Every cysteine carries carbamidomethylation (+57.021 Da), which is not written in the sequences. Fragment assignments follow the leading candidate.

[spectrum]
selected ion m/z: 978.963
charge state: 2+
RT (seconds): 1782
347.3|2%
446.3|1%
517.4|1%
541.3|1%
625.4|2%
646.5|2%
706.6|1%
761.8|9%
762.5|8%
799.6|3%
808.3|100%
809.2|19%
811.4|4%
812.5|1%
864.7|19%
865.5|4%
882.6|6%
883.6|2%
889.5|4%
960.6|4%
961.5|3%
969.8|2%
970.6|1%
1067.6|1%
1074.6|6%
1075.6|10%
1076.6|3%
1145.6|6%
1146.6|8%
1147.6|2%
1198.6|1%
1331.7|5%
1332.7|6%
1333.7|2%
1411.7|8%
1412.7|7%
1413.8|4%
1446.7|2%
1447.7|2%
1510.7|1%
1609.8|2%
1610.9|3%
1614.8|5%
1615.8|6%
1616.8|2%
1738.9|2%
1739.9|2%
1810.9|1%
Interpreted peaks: 347.3 is y3, 446.3 is y4, 517.4 is y5, 625.4 is b6, 646.5 is y6, 799.6 is y15-18^2+, 808.3 is y15^2+, 811.4 is b7, 812.5 is b7 M+1, 864.7 is y16^2+ or b8-18, 882.6 is b8, 883.6 is b8 M+1, 889.5 is y8, 960.6 is y9, 961.5 is y9 M+1, 1075.6 is y10, 1076.6 is y10 M+1, 1146.6 is y11, 1147.6 is y11 M+1, 1332.7 is y12, 1333.7 is y12 M+1, 1447.7 is y13, 1610.9 is b15, 1615.8 is y15, 1616.8 is y15 M+1, 1810.9 is b17
Proposed peptide: VEIPADWAN[+0.9840]AQDEAVEAK
P(correct): 0.75
Lower-ranked matches: VEIPADWANAQ[+0.9840]DEAVEAK, probability 0.15
Species: Eubacterium limosum; Precursor neutral mass: 1955.911 Da

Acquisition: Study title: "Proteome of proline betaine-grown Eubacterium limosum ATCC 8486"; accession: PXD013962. Sample from Eubacterium limosum. Experimental condition: strain: ATCC 8486; material: cells; medium: defined medium with 50 mM proline betaine; treatment: growth substrate proline betaine. Digest: trypsin. Mass spectrometer: Orbitrap Fusion. The fragment scans are low resolution (about ±0.5 m/z).